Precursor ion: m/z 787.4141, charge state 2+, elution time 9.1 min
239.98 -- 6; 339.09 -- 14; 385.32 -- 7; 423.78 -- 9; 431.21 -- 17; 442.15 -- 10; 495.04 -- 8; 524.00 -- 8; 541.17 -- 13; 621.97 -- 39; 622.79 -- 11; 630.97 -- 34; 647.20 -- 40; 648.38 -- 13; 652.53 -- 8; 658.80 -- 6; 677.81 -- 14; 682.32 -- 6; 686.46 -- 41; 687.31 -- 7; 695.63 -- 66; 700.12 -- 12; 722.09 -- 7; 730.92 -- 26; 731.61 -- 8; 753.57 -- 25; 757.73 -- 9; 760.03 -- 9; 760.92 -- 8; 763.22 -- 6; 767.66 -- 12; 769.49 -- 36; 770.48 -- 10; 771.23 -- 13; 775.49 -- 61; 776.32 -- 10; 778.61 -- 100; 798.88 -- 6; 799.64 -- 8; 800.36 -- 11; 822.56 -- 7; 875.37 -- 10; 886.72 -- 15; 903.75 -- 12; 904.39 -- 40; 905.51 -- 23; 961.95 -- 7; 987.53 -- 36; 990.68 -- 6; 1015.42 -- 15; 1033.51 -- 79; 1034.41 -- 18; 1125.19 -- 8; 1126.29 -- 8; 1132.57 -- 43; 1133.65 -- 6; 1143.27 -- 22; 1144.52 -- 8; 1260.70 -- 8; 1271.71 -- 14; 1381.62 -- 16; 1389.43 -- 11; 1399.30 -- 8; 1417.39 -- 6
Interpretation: LAEQVEEKSEKQR (prob. 0.99)
Mods: none
Chemical formula: C65H112N20O25
Precursor error: +1.8 ppm
Explained intensity: 65%
Source protein: DNA helicase-2/ATP-dependent DNA helicase PcrA (C8U37_11446, A0A2T5IHK1)
Taxon: Trichococcus patagoniensis
Precursor neutral mass: 1572.814 Da
Order taken from the database: S9-E10, Q12-R13
Interpreted peaks:
239.98 -- 6 = unassigned; 339.09 -- 14 = unassigned; 385.32 -- 7 = unassigned; 423.78 -- 9 = unassigned; 431.21 -- 17 = y3; 442.15 -- 10 = b4; 495.04 -- 8 = unassigned; 524.00 -- 8 = unassigned; 541.17 -- 13 = b5; 621.97 -- 39 = y10-H2O²⁺; 622.79 -- 11 = unassigned; 630.97 -- 34 = y10²⁺; 647.20 -- 40 = y5; 648.38 -- 13 = y5 M+1; 652.53 -- 8 = unassigned; 658.80 -- 6 = unassigned; 677.81 -- 14 = unassigned; 682.32 -- 6 = unassigned; 686.46 -- 41 = y11-H2O²⁺; 687.31 -- 7 = unassigned; 695.63 -- 66 = y11²⁺; 700.12 -- 12 = unassigned; 722.09 -- 7 = y12-H2O²⁺; 730.92 -- 26 = y12²⁺; 731.61 -- 8 = unassigned; 753.57 -- 25 = unassigned; 757.73 -- 9 = unassigned; 760.03 -- 9 = unassigned; 760.92 -- 8 = unassigned; 763.22 -- 6 = unassigned; 767.66 -- 12 = unassigned; 769.49 -- 36 = unassigned; 770.48 -- 10 = unassigned; 771.23 -- 13 = unassigned; 775.49 -- 61 = y6; 776.32 -- 10 = y6 M+1; 778.61 -- 100 = parent-H2O²⁺; 798.88 -- 6 = unassigned; 799.64 -- 8 = unassigned; 800.36 -- 11 = unassigned; 822.56 -- 7 = unassigned; 875.37 -- 10 = unassigned; 886.72 -- 15 = unassigned; 903.75 -- 12 = unassigned; 904.39 -- 40 = y7; 905.51 -- 23 = y7 M+1; 961.95 -- 7 = unassigned; 987.53 -- 36 = unassigned; 990.68 -- 6 = unassigned; 1015.42 -- 15 = y8-H2O; 1033.51 -- 79 = y8; 1034.41 -- 18 = y8 M+1; 1125.19 -- 8 = unassigned; 1126.29 -- 8 = unassigned; 1132.57 -- 43 = y9; 1133.65 -- 6 = y9 M+1; 1143.27 -- 22 = b10; 1144.52 -- 8 = unassigned; 1260.70 -- 8 = y10; 1271.71 -- 14 = b11; 1381.62 -- 16 = b12-H2O; 1389.43 -- 11 = y11; 1399.30 -- 8 = unassigned; 1417.39 -- 6 = unassigned

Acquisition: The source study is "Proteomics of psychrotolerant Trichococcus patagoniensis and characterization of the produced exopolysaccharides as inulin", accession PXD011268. Sample source (organism): Trichococcus patagoniensis. Conditions of this sample: strain: DSM 18806T; material: cells; treatment: growth at 30 °C; extract: French press lysate, in-gel tryptic digest; fraction: gel slice a. The digesting enzyme was trypsin. MS/MS on LTQ Orbitrap, fragmentation by CID. Fragment m/z values are accurate only to about 0.5.